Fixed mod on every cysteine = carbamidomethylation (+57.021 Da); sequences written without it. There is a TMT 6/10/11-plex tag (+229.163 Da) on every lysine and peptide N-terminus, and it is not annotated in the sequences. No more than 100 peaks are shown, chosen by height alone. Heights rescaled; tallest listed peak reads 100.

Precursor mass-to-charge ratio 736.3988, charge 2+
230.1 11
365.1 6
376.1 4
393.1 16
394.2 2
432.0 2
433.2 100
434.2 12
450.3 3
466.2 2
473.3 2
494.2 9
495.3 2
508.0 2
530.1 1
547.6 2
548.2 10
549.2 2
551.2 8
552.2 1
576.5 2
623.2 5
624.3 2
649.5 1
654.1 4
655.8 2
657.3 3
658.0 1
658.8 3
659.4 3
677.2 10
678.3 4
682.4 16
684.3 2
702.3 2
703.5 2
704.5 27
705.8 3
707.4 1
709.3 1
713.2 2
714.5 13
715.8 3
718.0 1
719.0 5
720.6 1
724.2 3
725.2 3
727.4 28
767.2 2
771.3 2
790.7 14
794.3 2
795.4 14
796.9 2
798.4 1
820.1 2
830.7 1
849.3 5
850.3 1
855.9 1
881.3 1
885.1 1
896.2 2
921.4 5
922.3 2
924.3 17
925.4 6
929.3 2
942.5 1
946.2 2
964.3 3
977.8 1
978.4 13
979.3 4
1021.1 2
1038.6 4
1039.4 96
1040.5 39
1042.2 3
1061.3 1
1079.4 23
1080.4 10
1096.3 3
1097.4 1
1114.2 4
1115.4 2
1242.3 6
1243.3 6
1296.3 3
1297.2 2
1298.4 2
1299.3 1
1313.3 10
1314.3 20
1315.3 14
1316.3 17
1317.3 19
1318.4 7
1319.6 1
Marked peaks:
376.1  y1
433.2  y2
548.2  y3
677.2  y4
921.4  y6
978.4  y7
1079.4  y8
393.1  b1
494.2  b2
551.2  b3
682.4  b4
795.4  b5
924.3  b6
1039.4  b7
1096.3  b8
365.1  a1
727.4  precursor-H2O^2
394.2  b1 iso1
434.2  y2 iso1
495.3  b2 iso1
549.2  y3 iso1
552.2  b3 iso1
678.3  y4 iso1
922.3  y6 iso1
925.4  b6 iso1
979.3  y7 iso1
1040.5  b7 iso1
1080.4  y8 iso1
1097.4  b8 iso1
Call: YTGMLEDGK (0.99)
Elemental formula: C59[13C]8H108N12[15N]2O20S
Theoretical neutral mass: 1470.7794 Da
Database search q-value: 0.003
Residues the ladder does not order: none

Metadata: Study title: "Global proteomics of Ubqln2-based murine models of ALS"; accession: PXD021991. Species in the dataset: Homo sapiens and Mus musculus. Sample conditions: material: hippocampus; tmt channels: Ubqln2 knockout and wild type littermates mixed; method: TMT10-plex SPS-MS3, Orbitrap Fusion; fraction: 5. Digestion enzyme: trypsin. Fragmentation technique: CID. Fragment tolerance: 0.5 m/z.